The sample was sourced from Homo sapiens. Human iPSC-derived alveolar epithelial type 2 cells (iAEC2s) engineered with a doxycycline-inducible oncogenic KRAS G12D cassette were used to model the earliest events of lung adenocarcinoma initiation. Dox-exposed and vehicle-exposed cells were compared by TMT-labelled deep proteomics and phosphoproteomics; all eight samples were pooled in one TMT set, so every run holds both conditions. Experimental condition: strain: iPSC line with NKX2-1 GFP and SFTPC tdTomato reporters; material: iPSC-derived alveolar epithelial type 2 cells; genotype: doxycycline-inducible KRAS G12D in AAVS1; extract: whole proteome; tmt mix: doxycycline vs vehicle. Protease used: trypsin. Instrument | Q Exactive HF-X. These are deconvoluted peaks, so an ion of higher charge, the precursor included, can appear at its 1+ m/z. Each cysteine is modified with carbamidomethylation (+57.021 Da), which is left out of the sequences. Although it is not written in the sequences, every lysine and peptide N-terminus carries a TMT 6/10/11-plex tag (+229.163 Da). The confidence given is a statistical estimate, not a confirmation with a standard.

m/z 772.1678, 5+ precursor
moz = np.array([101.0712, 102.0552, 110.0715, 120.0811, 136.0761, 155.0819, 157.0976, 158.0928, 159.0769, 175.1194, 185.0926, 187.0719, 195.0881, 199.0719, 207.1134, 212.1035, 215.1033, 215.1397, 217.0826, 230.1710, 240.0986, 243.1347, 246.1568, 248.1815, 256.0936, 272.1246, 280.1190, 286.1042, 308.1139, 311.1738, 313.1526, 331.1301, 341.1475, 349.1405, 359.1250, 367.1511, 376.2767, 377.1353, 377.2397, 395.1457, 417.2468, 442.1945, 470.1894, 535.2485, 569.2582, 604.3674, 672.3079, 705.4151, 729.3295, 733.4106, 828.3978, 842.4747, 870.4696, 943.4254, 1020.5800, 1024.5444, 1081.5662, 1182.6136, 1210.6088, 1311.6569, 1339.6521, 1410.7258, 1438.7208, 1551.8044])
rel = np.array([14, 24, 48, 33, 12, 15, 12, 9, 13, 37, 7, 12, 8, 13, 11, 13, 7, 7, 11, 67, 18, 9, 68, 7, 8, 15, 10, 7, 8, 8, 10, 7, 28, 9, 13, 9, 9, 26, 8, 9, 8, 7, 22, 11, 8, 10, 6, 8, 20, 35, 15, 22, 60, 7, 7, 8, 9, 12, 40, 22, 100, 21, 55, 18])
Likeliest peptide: FLNEHPGGEEVLLEQAGVDASESFEDVGHSSDAR (confident)
PTMs: only the fixed ones; Monoisotopic mass: 3855.8027 Da; Error: -0.0 ppm; Bond coverage: 17 of 33; Protein: Cytochrome b5 type B (CYB5B, O43169); Stretches of unproven order: L2-N3, P6-G7, L13-E25, S30-D32
Annotated peaks: 175.1194: y_1 | 246.1568: y_2 | 535.2485: y_5 | 672.3079: y_6 | 729.3295: y_7 | 828.3978: y_8 | 943.4254: y_9 | 377.2397: b_1 | 604.3674: b_3 | 733.4106: b_4 | 870.4696: b_5 | 1024.5444: b_7 | 1081.5662: b_8 | 1210.6088: b_9 | 1339.6521: b_10 | 1438.7208: b_11 | 1551.8044: b_12 | 158.0928: y_1-NH3 | 705.4151: a_4 | 842.4747: a_5 | 1182.6136: a_9 | 1311.6569: a_10 | 1410.7258: a_11 | 155.0819: internal-PG | 157.0976: internal-GV | 159.0769: internal-AS | 187.0719: internal-GE | 195.0881: internal-GH | 199.0719: internal-SE-H2O | 212.1035: internal-PGG | 215.1033: internal-VD | 215.1397: internal-LE-CO | 217.0826: internal-SE | 243.1347: internal-LE | 272.1246: internal-GVD | 341.1475: internal-PGGE | 470.1894: internal-PGGEE | 569.2582: internal-PGGEEV | 101.0712: immonium Q | 102.0552: immonium E | 110.0715: immonium H | 120.0811: immonium F | 230.1710: tag ion